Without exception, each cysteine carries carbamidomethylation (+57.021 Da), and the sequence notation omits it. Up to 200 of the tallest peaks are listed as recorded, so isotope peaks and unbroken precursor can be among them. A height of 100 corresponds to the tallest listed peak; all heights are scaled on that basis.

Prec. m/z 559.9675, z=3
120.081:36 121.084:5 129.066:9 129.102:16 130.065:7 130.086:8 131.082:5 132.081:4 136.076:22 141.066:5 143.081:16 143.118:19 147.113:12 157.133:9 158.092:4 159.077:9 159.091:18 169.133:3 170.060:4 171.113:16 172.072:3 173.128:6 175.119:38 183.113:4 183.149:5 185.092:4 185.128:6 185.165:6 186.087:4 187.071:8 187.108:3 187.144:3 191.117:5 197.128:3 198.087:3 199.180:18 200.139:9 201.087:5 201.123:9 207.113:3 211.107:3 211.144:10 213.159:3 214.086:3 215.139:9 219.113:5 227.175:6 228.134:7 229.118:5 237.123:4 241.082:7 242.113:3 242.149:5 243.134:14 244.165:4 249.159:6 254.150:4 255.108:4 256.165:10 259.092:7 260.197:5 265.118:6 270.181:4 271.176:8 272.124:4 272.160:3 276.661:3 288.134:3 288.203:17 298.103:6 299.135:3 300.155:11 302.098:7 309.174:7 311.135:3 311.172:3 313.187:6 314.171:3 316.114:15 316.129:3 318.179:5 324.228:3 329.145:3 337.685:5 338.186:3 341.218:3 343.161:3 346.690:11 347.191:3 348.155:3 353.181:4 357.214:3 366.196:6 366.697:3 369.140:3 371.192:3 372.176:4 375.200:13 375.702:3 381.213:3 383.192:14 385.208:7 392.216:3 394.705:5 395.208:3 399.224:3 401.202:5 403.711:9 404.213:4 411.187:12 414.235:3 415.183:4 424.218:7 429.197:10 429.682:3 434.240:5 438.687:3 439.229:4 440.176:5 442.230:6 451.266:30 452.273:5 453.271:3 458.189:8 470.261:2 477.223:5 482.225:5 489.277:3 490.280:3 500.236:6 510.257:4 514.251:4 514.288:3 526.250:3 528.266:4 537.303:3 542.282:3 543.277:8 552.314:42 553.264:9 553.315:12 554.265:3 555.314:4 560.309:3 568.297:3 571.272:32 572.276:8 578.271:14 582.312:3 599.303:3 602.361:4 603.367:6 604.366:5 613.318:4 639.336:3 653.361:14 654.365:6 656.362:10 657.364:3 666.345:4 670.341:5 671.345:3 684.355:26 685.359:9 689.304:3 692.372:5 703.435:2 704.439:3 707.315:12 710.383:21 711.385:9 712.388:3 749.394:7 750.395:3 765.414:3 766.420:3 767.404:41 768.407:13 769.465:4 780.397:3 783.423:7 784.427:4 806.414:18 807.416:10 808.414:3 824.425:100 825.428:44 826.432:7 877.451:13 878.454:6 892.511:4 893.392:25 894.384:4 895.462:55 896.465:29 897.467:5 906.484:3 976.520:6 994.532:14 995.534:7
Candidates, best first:
1. AAIEEGIVAGGGTTYIR: very high, 98%
PTMs: none | Calculated monoisotopic mass: 1676.8733 Da | Mass error: +4.4 ppm | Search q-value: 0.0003 | Observed mass: 1676.881 Da
Peak annotations: 129.066 internal AG | 131.082 internal GT-CO | 136.076 Y immonium | 141.066 internal GT-H2O | 143.081 b2 | 143.118 internal GI-CO | 157.133 internal AI-CO | 158.092 y1-NH3 | 159.077 internal GT | 171.113 internal GI | 172.072 internal GGG | 175.119 y1 | 185.128 internal AI | 185.165 internal IV-CO | 186.087 internal AGG | 187.071 internal EG | 213.159 internal IV | 215.139 internal IE-CO | 228.134 internal VAG | 237.123 internal TY-CO | 241.082 internal EE-H2O | 243.134 internal IE | 256.165 b3 | 259.092 internal EE | 265.118 internal TY | 270.181 internal GIV | 271.176 y2-NH3 | 276.661 y4²⁺ | 288.203 y2 | 298.103 internal EEG-H2O | 300.155 internal EGI | 314.171 internal AIE | 316.114 internal EEG | 318.179 y5-H2O²⁺ | 341.218 internal GIVA | 346.690 y6-H2O²⁺ | 347.191 y6-H2O²⁺ 13C | 357.214 a4 | 372.176 internal IEE | 375.200 y7-H2O²⁺ | 375.702 y7-H2O²⁺ 13C | 385.208 b4 | 399.224 internal EGIV | 403.711 y8-H2O²⁺ | 404.213 y8-H2O²⁺ 13C | 429.197 internal IEEG | 434.240 y3-NH3 | 439.229 y9-H2O²⁺ | 451.266 y3 | 452.273 y3 13C | 514.251 b5 | 543.277 a6 | 552.314 y4 | 553.264 b6-H2O | 553.315 y4 13C | 554.265 b6-H2O 13C | 571.272 b6 | 572.276 b6 13C | 653.361 y5 | 654.365 y5 13C | 656.362 a7 | 657.364 a7 13C | 666.345 b7-H2O | 684.355 b7 | 685.359 b7 13C | 692.372 y6-H2O | 710.383 y6 | 711.385 y6 13C | 712.388 y6 13C2 | 749.394 y7-H2O | 750.395 y7-H2O 13C | 765.414 b8-H2O | 766.420 b8-H2O 13C | 767.404 y7 | 768.407 y7 13C | 783.423 b8 | 784.427 b8 13C | 806.414 y8-H2O | 807.416 y8-H2O 13C | 808.414 y8-H2O 13C2 | 824.425 y8 | 825.428 y8 13C | 826.432 y8 13C2 | 877.451 y9-H2O | 878.454 y9-H2O 13C | 895.462 y9 | 896.465 y9 13C | 897.467 y9 13C2 | 976.520 y10-H2O | 994.532 y10 | 995.534 y10 13C

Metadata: The protease here was trypsin. The peptide ions were fragmented by HCD; the mass spectrometer was Q Exactive.